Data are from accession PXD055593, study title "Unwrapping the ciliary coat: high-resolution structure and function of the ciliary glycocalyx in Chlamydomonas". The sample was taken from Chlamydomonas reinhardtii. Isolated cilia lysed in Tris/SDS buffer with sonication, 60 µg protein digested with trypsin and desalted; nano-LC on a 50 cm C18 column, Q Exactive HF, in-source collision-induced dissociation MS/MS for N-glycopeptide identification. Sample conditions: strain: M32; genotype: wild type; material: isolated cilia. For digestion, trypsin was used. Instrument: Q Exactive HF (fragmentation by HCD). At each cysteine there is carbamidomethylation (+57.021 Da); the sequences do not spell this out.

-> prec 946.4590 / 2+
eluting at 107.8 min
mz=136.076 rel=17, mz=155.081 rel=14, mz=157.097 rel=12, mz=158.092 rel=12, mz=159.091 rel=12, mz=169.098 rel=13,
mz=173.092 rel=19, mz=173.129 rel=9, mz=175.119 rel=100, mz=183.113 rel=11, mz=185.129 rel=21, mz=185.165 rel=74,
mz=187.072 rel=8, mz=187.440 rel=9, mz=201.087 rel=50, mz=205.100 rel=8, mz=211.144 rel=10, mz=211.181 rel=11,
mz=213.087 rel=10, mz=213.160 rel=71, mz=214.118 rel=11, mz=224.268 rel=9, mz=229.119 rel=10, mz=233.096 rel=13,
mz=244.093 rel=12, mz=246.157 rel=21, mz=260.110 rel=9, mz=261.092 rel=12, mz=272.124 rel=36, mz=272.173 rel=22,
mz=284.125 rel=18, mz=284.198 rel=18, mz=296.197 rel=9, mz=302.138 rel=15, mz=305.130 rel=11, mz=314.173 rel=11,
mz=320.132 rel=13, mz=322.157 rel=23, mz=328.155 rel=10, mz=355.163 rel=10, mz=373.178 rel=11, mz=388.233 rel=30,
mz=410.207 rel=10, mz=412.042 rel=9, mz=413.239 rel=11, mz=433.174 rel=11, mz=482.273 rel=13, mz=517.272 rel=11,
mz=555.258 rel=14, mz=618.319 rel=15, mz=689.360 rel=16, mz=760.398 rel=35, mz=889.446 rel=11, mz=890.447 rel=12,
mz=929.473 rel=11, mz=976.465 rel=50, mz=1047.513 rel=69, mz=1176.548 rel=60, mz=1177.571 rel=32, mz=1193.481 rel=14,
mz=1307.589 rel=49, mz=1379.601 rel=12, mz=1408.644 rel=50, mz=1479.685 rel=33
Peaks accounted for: y1 +R 175.119, y2 +A 246.157, y4 +AA 388.233, y5 +E 517.272, y6 +T 618.319, y7 +A 689.360, y8 +A 760.398, y9 +E 889.446, y10 +S 976.465, y11 +A 1047.513, y12 +E 1176.548, y13 +M 1307.589, y14 +T 1408.644, y15 +A 1479.685, b2 +VL 213.160, b3 +A 284.198, b4 +E 413.239, y1-17 158.092, a2 185.165, AT-18 internal 155.081, AT internal 173.092, LA internal 185.129, AE internal 201.087, TM-28 internal 205.100, AAA internal 214.118, TM internal 233.096, ME internal 261.092, AEA internal 272.124, EAT-18 internal 284.125, EAT internal 302.138, LAE internal 314.173, EATM internal 433.174, y9 M+1 890.447
Shortlist:
* VLAEATMEASEAATEAAAR (confident)
Modifications: none; Elemental formula: C77H130N22O31S; Mass error: +2.2 ppm; Bond coverage: 16 of 18; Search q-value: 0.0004; Protein: MORN repeat-containing protein 3 (CHLRE_07g328350v5, A0A2K3DJP7); Location: 236-254; Residues the ladder does not order: V1-L2